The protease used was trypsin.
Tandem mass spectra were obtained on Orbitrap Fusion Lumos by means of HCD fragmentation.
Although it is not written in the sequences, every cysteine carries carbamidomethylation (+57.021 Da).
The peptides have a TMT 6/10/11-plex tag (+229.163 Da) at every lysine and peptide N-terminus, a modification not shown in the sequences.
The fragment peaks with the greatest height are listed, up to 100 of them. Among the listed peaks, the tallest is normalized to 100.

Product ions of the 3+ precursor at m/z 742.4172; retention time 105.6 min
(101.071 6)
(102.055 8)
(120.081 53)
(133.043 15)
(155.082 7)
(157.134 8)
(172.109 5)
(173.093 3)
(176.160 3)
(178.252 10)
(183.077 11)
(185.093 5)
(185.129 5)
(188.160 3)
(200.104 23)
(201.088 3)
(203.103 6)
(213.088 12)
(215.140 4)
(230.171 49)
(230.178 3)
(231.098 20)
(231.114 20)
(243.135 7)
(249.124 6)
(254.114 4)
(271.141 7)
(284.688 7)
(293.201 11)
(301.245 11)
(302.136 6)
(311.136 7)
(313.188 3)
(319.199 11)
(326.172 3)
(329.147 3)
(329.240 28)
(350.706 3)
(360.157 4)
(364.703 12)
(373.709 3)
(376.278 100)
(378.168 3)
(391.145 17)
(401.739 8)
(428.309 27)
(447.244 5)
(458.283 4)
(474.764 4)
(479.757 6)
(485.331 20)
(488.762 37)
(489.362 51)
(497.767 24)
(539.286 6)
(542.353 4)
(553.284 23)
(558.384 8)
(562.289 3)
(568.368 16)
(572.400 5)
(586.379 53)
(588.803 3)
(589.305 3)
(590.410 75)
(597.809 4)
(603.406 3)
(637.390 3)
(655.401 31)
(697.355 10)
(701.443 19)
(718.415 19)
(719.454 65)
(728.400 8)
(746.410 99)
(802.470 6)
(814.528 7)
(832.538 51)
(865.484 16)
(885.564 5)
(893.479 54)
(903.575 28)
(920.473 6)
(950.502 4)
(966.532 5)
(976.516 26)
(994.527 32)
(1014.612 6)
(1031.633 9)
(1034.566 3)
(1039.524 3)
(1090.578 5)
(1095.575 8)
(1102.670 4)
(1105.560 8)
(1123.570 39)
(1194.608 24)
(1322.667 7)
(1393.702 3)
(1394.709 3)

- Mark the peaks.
  376.278  y1
746.410  b5
590.410  y3
719.454  y4
893.479  b6
120.081  Imm-F
586.379  b4
832.538  y5
489.362  y2
230.171  cleaved tag
1123.570  b8
994.527  b7
903.575  y6
329.240  b1
428.309  b2
976.516  b7-18
1194.608  b9
200.104  internal AQ
231.114  internal FT-18
485.331  b3
231.098  internal TE
718.415  a5
701.443  y4-18
568.368  b4-18
865.484  a6
133.043  Imm-C(cam)
213.088  internal TE-18
183.077  internal EA-18
301.245  a1
1031.633  y7
1095.575  a8
157.134  internal AL-28
558.384  a4
728.400  b5-18
102.055  Imm-E
1105.560  b8-18
1322.667  b10
271.141  internal AQA
243.135  internal LE
311.136  internal EAQ-18
814.528  y5-18
1014.612  y7-17
101.071  Imm-Q
249.124  internal FT
203.103  internal TE-28
302.136  internal TEA
172.109  internal AQ-28
966.532  a7
185.129  internal AL
885.564  y6-18
572.400  y3-18
360.157  internal FTE-18
1102.670  y8
215.140  internal TL
329.147  internal EAQ
1394.709  b11 M+1
201.088  internal EA
313.188  internal QAL
378.168  internal FTE
173.093  internal EA-28
1393.702  b11

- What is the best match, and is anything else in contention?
  - VVGTCFTEAQALETLK (prob. 99%)

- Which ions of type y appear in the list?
  y1, y2, y3, y4, y5, y6, y7 and y8.